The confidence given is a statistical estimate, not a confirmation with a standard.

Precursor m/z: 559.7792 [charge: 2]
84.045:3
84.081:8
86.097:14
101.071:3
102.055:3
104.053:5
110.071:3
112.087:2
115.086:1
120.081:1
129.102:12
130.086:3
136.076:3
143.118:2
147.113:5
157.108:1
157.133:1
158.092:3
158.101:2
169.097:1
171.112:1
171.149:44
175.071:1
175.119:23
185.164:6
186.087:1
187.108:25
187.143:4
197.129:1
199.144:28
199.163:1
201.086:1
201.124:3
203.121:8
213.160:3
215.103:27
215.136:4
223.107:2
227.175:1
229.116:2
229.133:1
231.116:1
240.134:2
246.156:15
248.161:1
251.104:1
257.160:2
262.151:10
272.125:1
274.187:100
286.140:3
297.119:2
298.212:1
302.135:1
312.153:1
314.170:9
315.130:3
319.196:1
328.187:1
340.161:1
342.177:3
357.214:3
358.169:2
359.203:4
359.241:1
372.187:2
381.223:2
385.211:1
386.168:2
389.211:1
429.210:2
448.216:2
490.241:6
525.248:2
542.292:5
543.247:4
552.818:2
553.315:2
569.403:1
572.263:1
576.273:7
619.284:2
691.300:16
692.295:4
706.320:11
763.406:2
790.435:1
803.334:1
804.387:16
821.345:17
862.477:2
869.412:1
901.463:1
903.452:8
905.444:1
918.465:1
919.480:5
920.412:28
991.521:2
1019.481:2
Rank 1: VVVDSEMPSR
Estimated probability: 0.99
Mods: none
Monoisotopic mass: 1117.5438 Da
Matched intensity: 34%
Bonds covered: 9 of 9
Specificity: one end was not made by the enzyme
Residues whose order the peaks leave open: none
Assignments: 84.045 imm E-H2O | 102.055 imm E | 104.053 imm M | 112.087 imm R-NH3 | 157.108 y1-H2O+ | 158.092 y1-NH3+ | 171.149 a2+ | 175.119 y1+ | 199.144 b2+ | 262.151 y2+ | 298.212 b3+ | 302.135 internal VDS | 314.170 internal VVD | 342.177 y3-NH3+ | 359.203 y3+ | 490.241 y4+ | 619.284 y5+ | 706.320 y6+ | 803.334 y7-H2O+ | 821.345 y7+ | 920.412 y8+ | 1019.481 y9+

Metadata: Source organism: Arabidopsis thaliana. Sample conditions: material: seedlings; time: 8 days growth, 6 h biotin labelling; medium: liquid medium; extract: streptavidin-purified biotinylated proteins, on-bead trypsin digest. Protein digestion was performed with trypsin. Instrument: Q Exactive Plus.